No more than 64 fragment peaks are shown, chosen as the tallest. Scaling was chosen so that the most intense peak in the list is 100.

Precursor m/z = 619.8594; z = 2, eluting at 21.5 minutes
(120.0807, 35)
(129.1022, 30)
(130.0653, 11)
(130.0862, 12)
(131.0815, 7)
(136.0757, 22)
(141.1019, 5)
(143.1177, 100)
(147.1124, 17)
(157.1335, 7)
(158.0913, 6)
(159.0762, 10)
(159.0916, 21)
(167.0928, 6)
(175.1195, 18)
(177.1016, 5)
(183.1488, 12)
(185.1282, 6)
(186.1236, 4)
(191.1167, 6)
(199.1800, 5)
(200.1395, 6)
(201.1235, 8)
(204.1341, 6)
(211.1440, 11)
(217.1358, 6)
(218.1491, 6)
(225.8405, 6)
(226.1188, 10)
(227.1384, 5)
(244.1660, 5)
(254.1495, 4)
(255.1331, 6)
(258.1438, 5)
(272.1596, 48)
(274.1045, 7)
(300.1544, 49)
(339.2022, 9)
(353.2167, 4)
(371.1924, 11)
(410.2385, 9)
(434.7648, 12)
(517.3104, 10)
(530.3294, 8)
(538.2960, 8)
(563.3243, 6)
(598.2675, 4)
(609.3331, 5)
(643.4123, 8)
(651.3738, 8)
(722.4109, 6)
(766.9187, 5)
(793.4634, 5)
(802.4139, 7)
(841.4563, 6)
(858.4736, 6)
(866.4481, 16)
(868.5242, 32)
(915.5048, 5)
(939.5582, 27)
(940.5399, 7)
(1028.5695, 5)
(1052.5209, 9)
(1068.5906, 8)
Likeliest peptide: [Carbamidomethyl]-LEAPQLAQIAK
Reliability: 40%
Competing matches: LE[Carbamidomethyl]APQLAQIAK [30%]
Positional isomers that this scan does not fully resolve.
Observed mass: 1237.704 Da
Matched peaks, taking the likeliest candidate:
m/z 129.1022: y1-H2O
m/z 130.0862: y1-NH3
m/z 143.1177: a1
m/z 147.1124: y1
m/z 157.1335: int. LA-CO
m/z 185.1282: int. LA
m/z 200.1395: y2-H2O
m/z 201.1235: y2-NH3
m/z 218.1491: y2
m/z 226.1188: int. PQ
m/z 272.1596: a2
m/z 300.1544: b2
m/z 339.2022: int. PQL
m/z 371.1924: b3
m/z 410.2385: int. APQL
m/z 434.7648: y8^2
m/z 530.3294: y5
m/z 538.2960: int. PQLAQ
m/z 643.4123: y6
m/z 868.5242: y8
m/z 939.5582: y9

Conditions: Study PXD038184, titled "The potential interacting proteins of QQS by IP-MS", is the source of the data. The analysed material came from Arabidopsis thaliana. Sample details: material: anthers; time: flower stage 12-15; extract: immunoprecipitate. Protein cleavage by trypsin. Fragment spectra were generated by HCD and measured on LTQ.